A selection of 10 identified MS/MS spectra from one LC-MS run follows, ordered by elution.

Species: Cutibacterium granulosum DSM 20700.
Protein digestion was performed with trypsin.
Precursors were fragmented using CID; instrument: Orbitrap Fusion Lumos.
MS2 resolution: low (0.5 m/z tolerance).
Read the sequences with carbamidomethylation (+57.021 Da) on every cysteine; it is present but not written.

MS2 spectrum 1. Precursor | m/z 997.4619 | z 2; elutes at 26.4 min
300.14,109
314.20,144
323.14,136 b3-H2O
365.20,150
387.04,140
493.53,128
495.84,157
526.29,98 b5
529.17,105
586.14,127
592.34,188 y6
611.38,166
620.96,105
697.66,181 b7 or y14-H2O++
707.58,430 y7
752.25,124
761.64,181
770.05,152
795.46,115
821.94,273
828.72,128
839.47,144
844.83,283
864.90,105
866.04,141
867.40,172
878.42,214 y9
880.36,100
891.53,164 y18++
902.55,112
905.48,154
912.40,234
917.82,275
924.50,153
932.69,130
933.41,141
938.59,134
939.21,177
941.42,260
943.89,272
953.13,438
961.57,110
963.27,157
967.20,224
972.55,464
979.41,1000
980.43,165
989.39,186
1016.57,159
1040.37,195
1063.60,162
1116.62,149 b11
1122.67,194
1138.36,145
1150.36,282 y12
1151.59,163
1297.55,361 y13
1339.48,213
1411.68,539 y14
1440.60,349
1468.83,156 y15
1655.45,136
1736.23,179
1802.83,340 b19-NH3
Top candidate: LVQGQGNFGSQGNDGAAAM(+15.99)R
Estimated confidence: 90%
Other possibilities: none in contention
Calculated mass: 1992.9072 Da
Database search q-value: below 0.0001
From protein: DNA gyrase subunit A (gyrA, U1FDX8)
Order taken from the database: L1-V2, Q3-Q5, G9-Q11, G12-N13, G15-R20

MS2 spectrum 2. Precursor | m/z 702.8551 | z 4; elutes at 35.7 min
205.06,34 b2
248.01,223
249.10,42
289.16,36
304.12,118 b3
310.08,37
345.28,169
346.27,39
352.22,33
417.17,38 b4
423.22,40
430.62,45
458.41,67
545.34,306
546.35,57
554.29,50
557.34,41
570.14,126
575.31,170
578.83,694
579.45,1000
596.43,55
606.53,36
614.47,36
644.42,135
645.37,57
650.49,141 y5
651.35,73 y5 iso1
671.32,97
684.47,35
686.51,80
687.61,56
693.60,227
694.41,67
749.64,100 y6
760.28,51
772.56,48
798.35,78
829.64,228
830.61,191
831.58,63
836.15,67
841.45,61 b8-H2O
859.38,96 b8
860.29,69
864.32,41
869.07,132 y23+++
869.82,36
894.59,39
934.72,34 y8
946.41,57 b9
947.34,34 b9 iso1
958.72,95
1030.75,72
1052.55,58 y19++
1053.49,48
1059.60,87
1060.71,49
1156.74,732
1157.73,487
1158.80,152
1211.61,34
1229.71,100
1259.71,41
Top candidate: GM(+15.99)VLCKPGSTTPHTDFEGQVYVLKK
Estimated confidence: 90%
Other possibilities: none in contention
Calculated mass: 2807.3986 Da
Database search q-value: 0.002
From protein: Elongation factor Tu (tuf, U1G9Y4)
Order taken from the database: G1-M2, C5-K6, P7-G8, T10-E17, G18-Q19, Y21-K25

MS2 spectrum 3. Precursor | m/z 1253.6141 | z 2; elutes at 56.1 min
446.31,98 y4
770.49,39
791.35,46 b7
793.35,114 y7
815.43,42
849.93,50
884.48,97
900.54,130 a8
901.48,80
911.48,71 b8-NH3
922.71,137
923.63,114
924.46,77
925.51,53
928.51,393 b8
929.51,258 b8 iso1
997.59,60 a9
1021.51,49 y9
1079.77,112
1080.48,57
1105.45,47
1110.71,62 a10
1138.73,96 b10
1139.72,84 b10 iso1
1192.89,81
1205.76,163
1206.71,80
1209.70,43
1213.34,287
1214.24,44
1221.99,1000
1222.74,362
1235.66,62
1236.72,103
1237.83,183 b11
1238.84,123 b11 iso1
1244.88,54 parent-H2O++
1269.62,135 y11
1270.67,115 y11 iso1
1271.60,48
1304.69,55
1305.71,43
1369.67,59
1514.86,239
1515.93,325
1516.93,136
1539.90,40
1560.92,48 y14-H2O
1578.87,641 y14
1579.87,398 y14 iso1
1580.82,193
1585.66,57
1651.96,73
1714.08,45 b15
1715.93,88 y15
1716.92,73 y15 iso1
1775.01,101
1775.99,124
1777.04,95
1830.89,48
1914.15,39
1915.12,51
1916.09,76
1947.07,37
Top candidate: AILSEYNHPLVTM(+15.99)VETMDEAAR
Estimated confidence: 90%
Other possibilities: none in contention
Calculated mass: 2505.1880 Da
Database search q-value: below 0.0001
From protein: Succinate--CoA ligase [ADP-forming] subunit beta (sucC, U1FB21)
Order taken from the database: A1-N7, P9-L10, T12-M13, V14-E15, T16-D18, E19-R22

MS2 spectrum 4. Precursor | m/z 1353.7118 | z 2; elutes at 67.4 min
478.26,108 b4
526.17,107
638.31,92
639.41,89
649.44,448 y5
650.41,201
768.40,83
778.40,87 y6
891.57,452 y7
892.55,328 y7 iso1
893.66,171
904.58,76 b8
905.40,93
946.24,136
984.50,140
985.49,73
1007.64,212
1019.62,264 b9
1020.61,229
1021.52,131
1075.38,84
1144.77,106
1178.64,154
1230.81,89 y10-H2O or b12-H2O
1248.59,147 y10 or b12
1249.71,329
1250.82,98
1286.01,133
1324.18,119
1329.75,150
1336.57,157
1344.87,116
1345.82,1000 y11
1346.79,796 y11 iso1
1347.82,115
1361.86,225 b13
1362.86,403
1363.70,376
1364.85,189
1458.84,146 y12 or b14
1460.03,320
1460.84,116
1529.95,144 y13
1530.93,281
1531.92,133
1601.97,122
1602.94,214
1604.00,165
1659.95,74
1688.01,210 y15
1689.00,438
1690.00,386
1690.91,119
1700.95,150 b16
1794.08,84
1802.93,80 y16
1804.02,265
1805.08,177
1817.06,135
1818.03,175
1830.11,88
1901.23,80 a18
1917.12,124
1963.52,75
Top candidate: HKPDAELIDSAAIPLEDLEPLYTR
Estimated confidence: 90%
Other possibilities: none in contention
Calculated mass: 2705.3912 Da
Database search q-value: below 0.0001
From protein: Tetrapyrrole methylase, putative precorrin-3 methylase, CbiF (H641_08797, U1GEG9)
Order taken from the database: H1-D4, A5-I8, S10-A11, A12-I13, P14-E16, P20-R24

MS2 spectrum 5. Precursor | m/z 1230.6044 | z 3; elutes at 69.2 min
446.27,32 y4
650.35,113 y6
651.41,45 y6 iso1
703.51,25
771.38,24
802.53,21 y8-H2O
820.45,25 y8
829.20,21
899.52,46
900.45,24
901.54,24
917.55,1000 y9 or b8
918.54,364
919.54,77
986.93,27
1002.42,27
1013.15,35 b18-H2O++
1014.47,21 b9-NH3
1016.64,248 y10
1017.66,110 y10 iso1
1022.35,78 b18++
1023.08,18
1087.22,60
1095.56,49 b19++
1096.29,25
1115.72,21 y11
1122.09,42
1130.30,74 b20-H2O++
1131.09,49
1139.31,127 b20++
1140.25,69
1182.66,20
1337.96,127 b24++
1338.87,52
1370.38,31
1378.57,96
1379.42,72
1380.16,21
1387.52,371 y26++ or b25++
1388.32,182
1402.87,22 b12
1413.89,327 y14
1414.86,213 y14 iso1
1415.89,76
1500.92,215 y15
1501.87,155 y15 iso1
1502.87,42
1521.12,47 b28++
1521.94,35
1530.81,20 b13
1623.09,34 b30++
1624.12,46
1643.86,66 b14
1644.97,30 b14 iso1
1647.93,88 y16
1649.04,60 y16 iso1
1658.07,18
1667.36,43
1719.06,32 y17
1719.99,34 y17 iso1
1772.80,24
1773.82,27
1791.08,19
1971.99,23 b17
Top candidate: FTLNENPTNHYAQIEQAAFSPSNVVPGIGFSPDK
Estimated confidence: 90%
Other possibilities: none in contention
Calculated mass: 3688.7798 Da
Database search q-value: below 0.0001
From protein: Catalase (H641_01728, U1GMU8)
Order taken from the database: F1-A12, E15-A17, P21-N23, V25-P26, G27-I28, G29-F30, S31-K34

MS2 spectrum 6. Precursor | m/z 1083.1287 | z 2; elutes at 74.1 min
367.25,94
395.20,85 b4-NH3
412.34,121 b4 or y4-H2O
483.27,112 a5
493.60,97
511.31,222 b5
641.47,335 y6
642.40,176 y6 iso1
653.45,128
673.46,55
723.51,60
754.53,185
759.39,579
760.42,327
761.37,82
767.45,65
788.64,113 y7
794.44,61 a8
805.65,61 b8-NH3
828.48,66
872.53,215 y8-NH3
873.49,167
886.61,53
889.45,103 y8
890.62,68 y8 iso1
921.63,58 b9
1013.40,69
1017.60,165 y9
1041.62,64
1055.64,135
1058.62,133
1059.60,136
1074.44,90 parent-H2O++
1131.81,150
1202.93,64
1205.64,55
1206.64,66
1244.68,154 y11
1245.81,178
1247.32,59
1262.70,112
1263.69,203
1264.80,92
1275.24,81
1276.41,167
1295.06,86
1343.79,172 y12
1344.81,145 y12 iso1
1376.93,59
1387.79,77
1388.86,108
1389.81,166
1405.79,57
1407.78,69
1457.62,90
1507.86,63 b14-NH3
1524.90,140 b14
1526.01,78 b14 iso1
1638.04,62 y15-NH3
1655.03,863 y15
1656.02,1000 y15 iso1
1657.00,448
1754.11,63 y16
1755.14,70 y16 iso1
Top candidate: QVALVPTLVNIQTFPNIAAR
Estimated confidence: 90%
Other possibilities: none in contention
Calculated mass: 2164.2368 Da
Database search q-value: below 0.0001
Order taken from the database: Q1-L4, P6-L8, N10-I11, P15-R20

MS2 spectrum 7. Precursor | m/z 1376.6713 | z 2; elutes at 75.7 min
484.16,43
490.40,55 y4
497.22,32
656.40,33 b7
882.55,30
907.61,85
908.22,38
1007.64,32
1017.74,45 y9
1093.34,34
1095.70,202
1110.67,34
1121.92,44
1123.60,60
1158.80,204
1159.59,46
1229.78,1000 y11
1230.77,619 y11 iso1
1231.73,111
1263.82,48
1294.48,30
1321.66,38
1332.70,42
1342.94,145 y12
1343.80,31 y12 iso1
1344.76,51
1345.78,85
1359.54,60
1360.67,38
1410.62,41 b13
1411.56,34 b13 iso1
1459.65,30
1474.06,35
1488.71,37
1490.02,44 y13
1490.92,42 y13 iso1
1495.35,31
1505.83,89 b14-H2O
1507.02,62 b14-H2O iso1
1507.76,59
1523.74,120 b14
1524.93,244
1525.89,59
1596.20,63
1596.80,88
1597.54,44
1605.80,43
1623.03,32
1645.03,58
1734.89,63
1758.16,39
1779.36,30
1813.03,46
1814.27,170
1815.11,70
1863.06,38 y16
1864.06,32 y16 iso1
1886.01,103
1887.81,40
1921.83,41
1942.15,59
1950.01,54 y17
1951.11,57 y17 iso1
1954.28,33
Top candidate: IIAADGDFSEEDFIPDDDVVVTITR
Estimated confidence: 90%
Other possibilities: none in contention
Calculated mass: 2751.3127 Da
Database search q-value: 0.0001
From protein: DNA gyrase subunit A (gyrA, U1FDX8)
Order taken from the database: I1-D7, E10-D12, P15-D16, D17-V21, T22-R25

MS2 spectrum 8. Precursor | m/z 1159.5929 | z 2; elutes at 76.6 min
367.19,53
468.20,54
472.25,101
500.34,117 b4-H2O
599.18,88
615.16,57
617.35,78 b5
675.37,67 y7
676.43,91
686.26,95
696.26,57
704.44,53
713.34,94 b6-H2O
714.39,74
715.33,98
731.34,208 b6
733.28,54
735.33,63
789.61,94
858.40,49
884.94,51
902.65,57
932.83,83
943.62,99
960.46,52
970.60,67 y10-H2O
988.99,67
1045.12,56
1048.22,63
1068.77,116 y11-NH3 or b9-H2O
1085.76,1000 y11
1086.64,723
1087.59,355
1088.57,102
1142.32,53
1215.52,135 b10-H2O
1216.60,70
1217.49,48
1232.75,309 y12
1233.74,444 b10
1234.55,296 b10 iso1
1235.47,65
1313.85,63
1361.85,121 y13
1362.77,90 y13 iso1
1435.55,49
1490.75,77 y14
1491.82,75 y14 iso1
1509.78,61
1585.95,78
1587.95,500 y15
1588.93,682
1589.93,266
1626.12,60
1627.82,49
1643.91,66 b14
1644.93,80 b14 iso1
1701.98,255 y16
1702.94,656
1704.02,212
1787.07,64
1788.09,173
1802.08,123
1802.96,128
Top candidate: VMTWVNPEEFPSLIDTVGGVK
Estimated confidence: 90%
Other possibilities: none in contention
Calculated mass: 2317.1664 Da
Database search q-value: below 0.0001
From protein: Uncharacterized protein (L860_00320, A0A9X5LVJ8)
Order taken from the database: V1-V5, P11-I14, D15-K21

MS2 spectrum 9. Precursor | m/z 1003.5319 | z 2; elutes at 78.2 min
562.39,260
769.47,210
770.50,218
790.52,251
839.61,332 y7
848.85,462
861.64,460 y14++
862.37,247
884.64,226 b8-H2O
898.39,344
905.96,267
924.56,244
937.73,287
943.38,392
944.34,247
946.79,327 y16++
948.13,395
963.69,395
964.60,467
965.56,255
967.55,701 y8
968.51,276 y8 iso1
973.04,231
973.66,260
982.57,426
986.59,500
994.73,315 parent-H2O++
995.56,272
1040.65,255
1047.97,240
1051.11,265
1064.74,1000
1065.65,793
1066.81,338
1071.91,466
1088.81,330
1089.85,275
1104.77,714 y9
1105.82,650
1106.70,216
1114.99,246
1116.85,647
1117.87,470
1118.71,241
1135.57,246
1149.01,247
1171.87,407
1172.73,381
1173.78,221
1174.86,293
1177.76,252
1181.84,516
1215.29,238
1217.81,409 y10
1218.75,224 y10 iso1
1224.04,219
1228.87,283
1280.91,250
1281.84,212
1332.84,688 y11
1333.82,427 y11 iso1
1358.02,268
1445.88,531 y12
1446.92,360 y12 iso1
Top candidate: NGIYIIDLHQSLTYIDK
Estimated confidence: 99%
Other possibilities: none in contention
Calculated mass: 2005.0520 Da
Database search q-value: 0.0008
From protein: Small ribosomal subunit protein uS2 (rpsB, U1FGR2)
Order taken from the database: G2-I3, Y4-I5, S11-K17

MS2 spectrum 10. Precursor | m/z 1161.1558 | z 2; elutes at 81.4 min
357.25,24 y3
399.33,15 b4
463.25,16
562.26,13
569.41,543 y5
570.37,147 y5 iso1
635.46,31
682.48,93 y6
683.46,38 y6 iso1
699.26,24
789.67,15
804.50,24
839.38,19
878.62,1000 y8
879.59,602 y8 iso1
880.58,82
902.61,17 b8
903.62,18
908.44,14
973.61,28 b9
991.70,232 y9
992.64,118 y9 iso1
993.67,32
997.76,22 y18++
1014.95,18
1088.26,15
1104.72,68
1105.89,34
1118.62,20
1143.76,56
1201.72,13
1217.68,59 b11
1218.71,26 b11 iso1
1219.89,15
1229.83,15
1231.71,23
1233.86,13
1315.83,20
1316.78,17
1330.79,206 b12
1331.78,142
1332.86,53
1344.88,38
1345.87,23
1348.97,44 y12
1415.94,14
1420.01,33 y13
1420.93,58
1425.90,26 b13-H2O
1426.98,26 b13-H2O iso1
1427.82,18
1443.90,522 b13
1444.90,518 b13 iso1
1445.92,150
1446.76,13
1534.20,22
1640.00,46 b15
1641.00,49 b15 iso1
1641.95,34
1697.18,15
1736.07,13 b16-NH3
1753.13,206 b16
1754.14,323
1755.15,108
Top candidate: IVDAVQYIADELLPVLPDLPK
Estimated confidence: 99%
Other possibilities: none in contention
Calculated mass: 2320.2930 Da
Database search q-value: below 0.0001
Order taken from the database: I1-D3, V5-I8, D10-E11, P14-V15, P17-D18, L19-K21